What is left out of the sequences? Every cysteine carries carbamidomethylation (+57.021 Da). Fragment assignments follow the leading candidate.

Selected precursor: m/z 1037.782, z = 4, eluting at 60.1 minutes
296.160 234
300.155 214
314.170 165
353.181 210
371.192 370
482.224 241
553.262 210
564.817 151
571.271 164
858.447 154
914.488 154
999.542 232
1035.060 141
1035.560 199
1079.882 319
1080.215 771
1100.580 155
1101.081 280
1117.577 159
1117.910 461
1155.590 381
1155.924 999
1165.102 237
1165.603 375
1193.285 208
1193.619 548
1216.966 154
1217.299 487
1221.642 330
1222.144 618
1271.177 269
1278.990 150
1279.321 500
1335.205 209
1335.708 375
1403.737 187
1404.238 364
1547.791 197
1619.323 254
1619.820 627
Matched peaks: {"y10++": 564.817, "y16++": 914.488, "y18++ +GI": 999.542, "y19++ +A": 1035.060, "y20++ +M": 1100.580, "y21++ +E": 1165.102, "y22++ +I": 1221.642, "y23++ +V": 1271.177, "y24++ +Q": 1335.205, "y25++ +H": 1403.737, "y30++": 1619.323, "y30+++": 1079.882, "y31+++ +L": 1117.577, "y32+++ +N": 1155.590, "y33+++ +I": 1193.285, "y34+++ +A": 1216.966, "y36+++ +GE": 1278.990, "b3+ +EAI": 314.170, "b4+ +G": 371.192, "b6+ +EA": 571.271, "b3-H2O+": 296.160, "b4-H2O+": 353.181, "b5-H2O+": 482.224, "b6-H2O+": 553.262, "int. IGE": 300.155, "y19++ isotope": 1035.560, "y30+++ isotope": 1080.215, "y20++ isotope": 1101.081, "y31+++ isotope": 1117.910, "y32+++ isotope": 1155.924, "y21++ isotope": 1165.603, "y33+++ isotope": 1193.619, "y34+++ isotope": 1217.299, "y22++ isotope": 1222.144, "y36+++ isotope": 1279.321, "y24++ isotope": 1335.708, "y25++ isotope": 1404.238, "y30++ isotope": 1619.820}
Possible sequences: {"EAIGEAINLGSGTEHQVIEMAGIINELTENPAGVVYRPR": "good"}
PTMs: none
Formula: C179H291N51O60S
Backbone bonds with an ion: 17 of 38
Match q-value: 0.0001
Observed mass: 4147.099 Da

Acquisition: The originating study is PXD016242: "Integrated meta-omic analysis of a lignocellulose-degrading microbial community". Recorded for this sample: organism: SEM1b microbial consortium (Ruminiclostridium thermocellum, Coprothermobacter proteolyticus, Methanothermobacter thermautotrophicus and others); material: cells from culture; medium: spruce cellulose medium; time: 13 h. Digestion was done with trypsin. Fragmentation: HCD; instrument: Q Exactive.